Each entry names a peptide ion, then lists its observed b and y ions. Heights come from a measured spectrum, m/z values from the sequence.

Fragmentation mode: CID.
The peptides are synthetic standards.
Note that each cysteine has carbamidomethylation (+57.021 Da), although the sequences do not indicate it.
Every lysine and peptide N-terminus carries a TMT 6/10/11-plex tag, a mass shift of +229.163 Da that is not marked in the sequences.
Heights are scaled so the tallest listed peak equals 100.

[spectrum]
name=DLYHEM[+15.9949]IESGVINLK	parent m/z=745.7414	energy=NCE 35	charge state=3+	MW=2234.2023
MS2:
345.197:10 "b1"
358.747:2 "y4^2"
376.276:45 "y1"
379.705:6 "b4^2"
444.227:11 "b5^2"
458.281:4 "b2"
489.360:32 "y2"
517.744:47 "b6^2"
544.829:1 "y8^2"
574.286:54 "b7^2"
601.371:1 "y9^2"
603.403:98 "y3"
621.345:18 "b3"
638.808:65 "b8^2"
674.889:9 "y10^2"
682.324:24 "b9^2"
710.834:40 "b10^2"
716.487:100 "y4"
758.403:17 "b4"
760.369:84 "b11^2"
807.940:3 "y12^2"
815.555:21 "y5"
816.911:80 "b12^2"
872.577:38 "y6"
873.932:42 "b13^2"
887.446:13 "b5"
889.471:4 "y13^2"
930.474:54 "b14^2"
946.013:3 "y14^2"
959.609:46 "y7"
1034.481:5 "b6"
1088.651:23 "y8"
1147.566:4 "b7"
1201.735:6 "y9"
1276.608:3 "b8"
1348.771:2 "y10"
1519.730:1 "b11"

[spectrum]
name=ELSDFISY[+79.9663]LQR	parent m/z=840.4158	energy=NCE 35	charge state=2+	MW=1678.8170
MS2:
303.178:3 "y2"
359.213:26 "b1"
373.665:7 "y5^2"
416.262:8 "y3"
430.207:12 "y6^2"
472.297:21 "b2"
503.742:5 "y7^2"
559.329:23 "b3"
561.255:8 "y8^2"
604.771:15 "y9^2"
659.291:11 "y4"
661.313:18 "y10^2"
674.356:100 "b4"
746.323:29 "y5"
821.424:71 "b5"
859.407:18 "y6"
934.508:31 "b6"
1006.476:77 "y7"
1021.540:14 "b7"
1121.503:17 "y8"
1208.535:22 "y9"
1264.570:5 "b8"
1321.619:16 "y10"
1377.654:5 "b9"
1505.713:20 "b10"

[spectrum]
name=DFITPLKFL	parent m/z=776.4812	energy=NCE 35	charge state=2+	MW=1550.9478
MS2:
345.197:36 "b1"
474.310:6 "y6^2"
492.266:45 "b2"
604.386:5 "y8^2"
605.350:53 "b3"
636.428:24 "y3"
637.400:100 "b7^2"
706.397:52 "b4"
710.934:77 "b8^2"
749.512:7 "y4"
803.450:1 "b5"
846.565:97 "y5"
916.534:10 "b6"
947.613:69 "y6"
1060.697:23 "y7"
1207.765:27 "y8"

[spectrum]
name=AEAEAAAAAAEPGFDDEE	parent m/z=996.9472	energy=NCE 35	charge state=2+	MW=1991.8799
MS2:
630.330:1 "b4"
701.367:2 "b5"
772.404:6 "b6"
808.300:100 "y7"
843.441:10 "b7"
914.478:24 "b8"
937.342:44 "y8"
985.515:8 "b9"
1008.379:8 "y9"
1056.552:48 "b10"
1079.416:18 "y10"
1150.453:7 "y11"
1185.595:91 "b11"
1221.491:3 "y12"
1292.528:1 "y13"

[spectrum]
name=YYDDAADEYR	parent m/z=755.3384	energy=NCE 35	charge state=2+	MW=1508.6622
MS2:
338.182:44 "y2"
393.234:13 "b1"
467.225:43 "y3"
556.297:7 "b2"
582.252:3 "y4"
653.289:2 "y5"
671.324:64 "b3"
724.326:100 "y6"
786.351:89 "b4"
839.353:52 "y7"
857.388:11 "b5"
928.425:13 "b6"
954.380:8 "y8"
1043.452:79 "b7"
1117.443:16 "y9"
1172.495:47 "b8"
1335.558:8 "b9"

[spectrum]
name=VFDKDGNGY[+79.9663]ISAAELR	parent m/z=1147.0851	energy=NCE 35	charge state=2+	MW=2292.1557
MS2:
417.246:2 "y3"
476.307:2 "b2"
488.283:2 "y4"
530.247:2 "y9^2"
559.320:4 "y5"
587.269:2 "y10^2"
591.334:27 "b3"
615.779:3 "y11^2"
646.352:6 "y6"
673.293:3 "y12^2"
759.436:3 "y7"
767.871:5 "b9^2"
851.922:14 "y13^2"
867.929:2 "b11^2"
903.447:2 "b12^2"
909.435:6 "y14^2"
948.592:5 "b4"
982.969:3 "y15^2"
1002.466:3 "y8"
1003.487:3 "b14^2"
1059.487:15 "y9"
1063.619:100 "b5"
1120.640:7 "b6"
1173.530:3 "y10"
1230.551:85 "y11"
1234.683:4 "b7"
1291.705:1 "b8"
1345.578:5 "y12"
1534.734:2 "b9"
1647.818:4 "b10"
1702.836:20 "y13"
1805.888:2 "b12"
1817.863:2 "y14"
1876.925:3 "b13"
1964.932:3 "y15"